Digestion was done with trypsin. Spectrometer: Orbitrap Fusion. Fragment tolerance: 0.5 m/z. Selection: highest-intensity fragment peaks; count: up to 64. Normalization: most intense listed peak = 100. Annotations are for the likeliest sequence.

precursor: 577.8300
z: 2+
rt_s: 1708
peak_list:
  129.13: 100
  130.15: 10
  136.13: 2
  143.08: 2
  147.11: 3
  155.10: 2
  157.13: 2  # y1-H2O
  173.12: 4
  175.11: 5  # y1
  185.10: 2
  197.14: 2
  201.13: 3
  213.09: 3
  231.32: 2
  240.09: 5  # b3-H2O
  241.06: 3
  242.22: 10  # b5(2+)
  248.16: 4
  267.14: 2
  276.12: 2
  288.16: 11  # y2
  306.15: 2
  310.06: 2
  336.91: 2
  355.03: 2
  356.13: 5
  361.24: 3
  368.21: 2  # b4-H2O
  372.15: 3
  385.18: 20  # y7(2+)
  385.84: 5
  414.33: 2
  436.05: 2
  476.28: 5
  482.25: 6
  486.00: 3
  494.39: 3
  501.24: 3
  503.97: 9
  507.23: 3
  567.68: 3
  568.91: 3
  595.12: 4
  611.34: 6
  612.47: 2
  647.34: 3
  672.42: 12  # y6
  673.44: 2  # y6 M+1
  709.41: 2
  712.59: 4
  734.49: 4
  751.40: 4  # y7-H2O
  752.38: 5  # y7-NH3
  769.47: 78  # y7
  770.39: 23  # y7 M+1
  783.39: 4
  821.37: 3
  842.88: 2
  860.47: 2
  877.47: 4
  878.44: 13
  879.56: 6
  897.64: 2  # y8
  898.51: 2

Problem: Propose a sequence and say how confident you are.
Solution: GSLKPPSAELR
How sure: 98%